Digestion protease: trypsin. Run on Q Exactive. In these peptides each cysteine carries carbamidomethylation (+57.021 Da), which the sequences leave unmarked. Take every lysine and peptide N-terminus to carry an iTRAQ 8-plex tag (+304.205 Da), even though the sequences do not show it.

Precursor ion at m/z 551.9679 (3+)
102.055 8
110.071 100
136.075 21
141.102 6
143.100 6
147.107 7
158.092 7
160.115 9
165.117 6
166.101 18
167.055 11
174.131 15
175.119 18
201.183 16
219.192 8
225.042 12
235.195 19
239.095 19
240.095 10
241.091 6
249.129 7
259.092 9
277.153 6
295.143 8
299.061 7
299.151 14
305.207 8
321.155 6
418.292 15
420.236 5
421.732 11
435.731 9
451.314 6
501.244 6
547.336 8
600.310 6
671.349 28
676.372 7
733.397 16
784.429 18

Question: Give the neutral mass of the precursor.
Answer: 1652.882 Da, where the mass equals 3 times (m/z − 1.00728).

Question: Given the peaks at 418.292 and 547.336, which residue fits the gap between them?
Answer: The match is glutamate (E): gap 129.044, residue mass 129.043.

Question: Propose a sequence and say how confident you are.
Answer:
- IEEGHLAVYYR | high

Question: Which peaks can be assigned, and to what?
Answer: 110.071: Imm-H | 671.349: y5 | 136.075: Imm-Y | 175.119: y1 | 784.429: y6 | 733.397: b4 | 418.292: b1 | 435.731: b5++ | 259.092: EE internal | 102.055: Imm-E | 547.336: b2 | 158.092: y1-NH3 | 676.372: b3 | 321.155: y2-NH3 | 501.244: y3 | 600.310: y4

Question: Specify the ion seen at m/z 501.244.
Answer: That's y3 at m/z 501.244, in other words the last 3 residues (YYR), charge 1+.

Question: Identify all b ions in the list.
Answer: b1, b2, b3, b4 and b5.

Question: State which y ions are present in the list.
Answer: y1, y3, y4, y5 and y6.